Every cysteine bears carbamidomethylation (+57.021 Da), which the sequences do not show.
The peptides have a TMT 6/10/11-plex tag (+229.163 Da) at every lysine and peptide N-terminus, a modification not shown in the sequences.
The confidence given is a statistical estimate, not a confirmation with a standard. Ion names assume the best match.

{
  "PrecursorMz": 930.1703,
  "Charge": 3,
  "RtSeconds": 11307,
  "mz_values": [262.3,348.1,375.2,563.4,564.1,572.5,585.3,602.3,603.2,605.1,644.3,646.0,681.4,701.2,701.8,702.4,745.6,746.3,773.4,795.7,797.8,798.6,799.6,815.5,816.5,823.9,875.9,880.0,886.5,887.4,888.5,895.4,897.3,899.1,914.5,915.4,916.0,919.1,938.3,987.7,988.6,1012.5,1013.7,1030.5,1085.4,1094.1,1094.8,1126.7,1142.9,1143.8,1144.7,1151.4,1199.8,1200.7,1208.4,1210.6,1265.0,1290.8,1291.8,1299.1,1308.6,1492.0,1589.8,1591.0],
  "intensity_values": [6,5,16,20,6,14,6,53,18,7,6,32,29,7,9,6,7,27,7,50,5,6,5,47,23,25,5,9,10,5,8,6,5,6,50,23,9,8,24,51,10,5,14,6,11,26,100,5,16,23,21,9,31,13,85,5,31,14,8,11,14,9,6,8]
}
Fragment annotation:
| m/z | ion |
|---|---|
| 262.3 | y2 |
| 375.2 | y3 |
| 585.3 | y5-17 |
| 602.3 | y5 |
| 603.2 | y5 iso1 |
| 644.3 | b4 |
| 646.0 | b10(2+) |
| 681.4 | b11(2+) |
| 746.3 | b12(2+) |
| 773.4 | b5 |
| 795.7 | b13(2+) |
| 798.6 | y7-17 |
| 815.5 | y7 |
| 816.5 | y7 iso1 |
| 823.9 | y15(2+) or b14(2+) |
| 880.0 | y16(2+) |
| 886.5 | b6 |
| 887.4 | b6 iso1 |
| 888.5 | b15(2+) |
| 914.5 | y8 |
| 915.4 | y8 iso1 |
| 938.3 | b16(2+) |
| 987.7 | b17(2+) |
| 1012.5 | b8-18 |
| 1013.7 | y9 |
| 1030.5 | b8 |
| 1085.4 | b19-18(2+) |
| 1094.1 | b19(2+) |
| 1142.9 | y10 |
| 1143.8 | b9 |
| 1151.4 | b20(2+) |
| 1199.8 | y11 |
| 1200.7 | y11 iso1 |
| 1290.8 | b10 |
| 1291.8 | b10 iso1 |
| 1589.8 | b13 |
Interpretation: TTPDELGSLFAEVGEVVNVNIISR
Reliability: 0.99
Calculated mass: 2787.4857 Da
Error: +1.2 ppm
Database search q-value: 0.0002
Measured neutral mass: 2787.489 Da
Order not shown by the fragments: T1-D4, G7-S8, N18-V19, S23-R24

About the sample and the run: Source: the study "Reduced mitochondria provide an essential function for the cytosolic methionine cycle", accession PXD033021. Sample source (organism): Paratrimastix pyriformis. The sample: material: cells; tmt channels: differential centrifugation subcellular fractions (LOPIT). For digestion, trypsin was used. How were the spectra acquired? On Orbitrap Fusion, using CID. MS2 resolution: low (0.5 m/z tolerance).